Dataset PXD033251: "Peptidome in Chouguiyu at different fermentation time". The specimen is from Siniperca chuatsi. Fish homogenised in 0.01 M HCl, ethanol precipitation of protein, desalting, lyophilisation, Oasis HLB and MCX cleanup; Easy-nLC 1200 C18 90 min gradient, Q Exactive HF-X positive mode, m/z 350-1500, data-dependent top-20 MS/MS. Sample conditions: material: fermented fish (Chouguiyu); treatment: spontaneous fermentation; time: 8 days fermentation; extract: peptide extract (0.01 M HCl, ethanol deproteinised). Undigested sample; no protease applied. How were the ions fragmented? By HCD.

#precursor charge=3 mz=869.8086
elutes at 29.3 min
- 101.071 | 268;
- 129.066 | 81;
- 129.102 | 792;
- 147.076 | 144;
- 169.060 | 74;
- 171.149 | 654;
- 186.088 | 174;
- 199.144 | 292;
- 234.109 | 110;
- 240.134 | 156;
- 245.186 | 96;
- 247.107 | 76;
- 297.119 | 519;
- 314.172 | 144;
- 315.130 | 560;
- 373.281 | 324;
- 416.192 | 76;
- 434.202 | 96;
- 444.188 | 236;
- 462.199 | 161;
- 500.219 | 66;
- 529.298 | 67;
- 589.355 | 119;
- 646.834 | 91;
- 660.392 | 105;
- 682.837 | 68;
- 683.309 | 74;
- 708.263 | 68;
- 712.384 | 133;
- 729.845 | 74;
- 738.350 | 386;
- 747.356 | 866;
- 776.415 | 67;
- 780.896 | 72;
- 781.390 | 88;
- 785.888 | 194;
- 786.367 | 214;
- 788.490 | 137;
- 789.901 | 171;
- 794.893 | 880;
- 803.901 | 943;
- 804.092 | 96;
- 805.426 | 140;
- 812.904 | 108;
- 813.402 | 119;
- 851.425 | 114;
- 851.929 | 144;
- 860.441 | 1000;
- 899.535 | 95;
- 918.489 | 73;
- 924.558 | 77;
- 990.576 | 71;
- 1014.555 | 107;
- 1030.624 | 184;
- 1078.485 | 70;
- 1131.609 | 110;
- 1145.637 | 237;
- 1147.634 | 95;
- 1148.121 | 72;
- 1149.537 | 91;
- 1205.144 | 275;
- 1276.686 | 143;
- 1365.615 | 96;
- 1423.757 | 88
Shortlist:
* VVDADEMYLKGKLVKKEGGKATVE	60%
Precursor neutral mass: 2606.404 Da
Fragment assignments:
m/z 171.149: a2
m/z 199.144: b2
m/z 314.172: b3
m/z 529.298: y5-H2O
m/z 918.489: y9
m/z 924.558: y17(2+)
m/z 1145.637: y11
m/z 1147.634: y21(2+)
m/z 1205.144: y22(2+)
Probable co-eluting peptide: EGQFMDNKKASEKLL (2+), giving y2 245.186, b3 315.130, y3 373.281, b4 462.199, y5 589.355, y6 660.392, b6 708.263, y7 788.490, y9 1030.624, b10 1149.537, b12 1365.615, y12 1423.757